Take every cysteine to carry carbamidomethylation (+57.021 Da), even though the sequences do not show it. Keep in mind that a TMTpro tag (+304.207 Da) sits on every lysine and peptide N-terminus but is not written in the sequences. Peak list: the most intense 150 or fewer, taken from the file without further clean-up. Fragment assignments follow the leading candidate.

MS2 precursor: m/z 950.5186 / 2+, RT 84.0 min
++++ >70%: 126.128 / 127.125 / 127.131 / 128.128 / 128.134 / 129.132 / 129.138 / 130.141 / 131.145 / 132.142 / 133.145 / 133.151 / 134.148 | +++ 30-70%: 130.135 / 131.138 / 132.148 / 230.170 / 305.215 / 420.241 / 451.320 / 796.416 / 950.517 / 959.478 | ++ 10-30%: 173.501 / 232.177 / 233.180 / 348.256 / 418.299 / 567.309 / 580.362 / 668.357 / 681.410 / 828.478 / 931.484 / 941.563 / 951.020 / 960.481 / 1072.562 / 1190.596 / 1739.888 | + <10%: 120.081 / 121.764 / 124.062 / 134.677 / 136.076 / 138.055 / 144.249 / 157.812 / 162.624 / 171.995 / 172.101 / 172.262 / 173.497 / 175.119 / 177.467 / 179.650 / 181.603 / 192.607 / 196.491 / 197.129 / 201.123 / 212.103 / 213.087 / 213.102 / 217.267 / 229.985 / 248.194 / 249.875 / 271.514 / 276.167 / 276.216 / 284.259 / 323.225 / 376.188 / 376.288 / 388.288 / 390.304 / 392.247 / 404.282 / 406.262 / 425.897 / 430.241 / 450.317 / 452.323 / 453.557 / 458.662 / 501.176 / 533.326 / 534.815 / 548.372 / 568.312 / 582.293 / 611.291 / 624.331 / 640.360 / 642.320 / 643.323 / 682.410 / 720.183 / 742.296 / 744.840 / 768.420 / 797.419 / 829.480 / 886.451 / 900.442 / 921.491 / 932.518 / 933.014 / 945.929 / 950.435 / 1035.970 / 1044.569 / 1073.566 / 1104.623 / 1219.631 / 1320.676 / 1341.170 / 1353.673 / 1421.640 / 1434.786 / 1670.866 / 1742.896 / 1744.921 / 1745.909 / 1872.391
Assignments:
* 451.320 = y1
* 580.362 = y2
* 681.410 = y3
* 828.478 = y4
* 941.563 = y5
* 1104.623 = y6
* 420.241 = b1
* 567.309 = b2
* 668.357 = b3
* 796.416 = b4
* 959.478 = b5
* 1072.562 = b6
* 1219.631 = b7
* 1320.676 = b8
* 392.247 = a1
* 640.360 = a3
* 768.420 = a4
* 931.484 = a5
* 1044.569 = a6
* 950.517 = p^2
* 120.081 = immonium F
* 136.076 = immonium Y
* 305.215 = whole tag
* 126.128 = tag reporter
* 127.125 = tag reporter
* 127.131 = tag reporter
* 128.128 = tag reporter
* 128.134 = tag reporter
* 129.132 = tag reporter
* 129.138 = tag reporter
* 130.135 = tag reporter
* 130.141 = tag reporter
* 131.138 = tag reporter
* 131.145 = tag reporter
* 132.142 = tag reporter
* 132.148 = tag reporter
* 133.145 = tag reporter
* 133.151 = tag reporter
* 134.148 = tag reporter
* 452.323 = y1+i
* 568.312 = b2+i
* 682.410 = y3+i
* 797.419 = b4+i
* 829.480 = y4+i
* 951.020 = p^2+i
* 960.481 = b5+i
* 1073.566 = b6+i
Leading candidate: DFTQYIFTEK [0.99]
Chemical formula: C77[13C]14H136N14[15N]4O25 | Monoisotopic mass: 1899.0275 Da | Share of listed intensity explained: 80% | Bonds covered: 9 of 9 | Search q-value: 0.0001 | Precursor neutral mass: 1899.023 Da | Order taken from the database: none

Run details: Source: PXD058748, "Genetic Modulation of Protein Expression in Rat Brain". organism=Rattus norvegicus. Protease for the digest: trypsin. The instrument was Orbitrap Fusion, and the fragmentation method was HCD.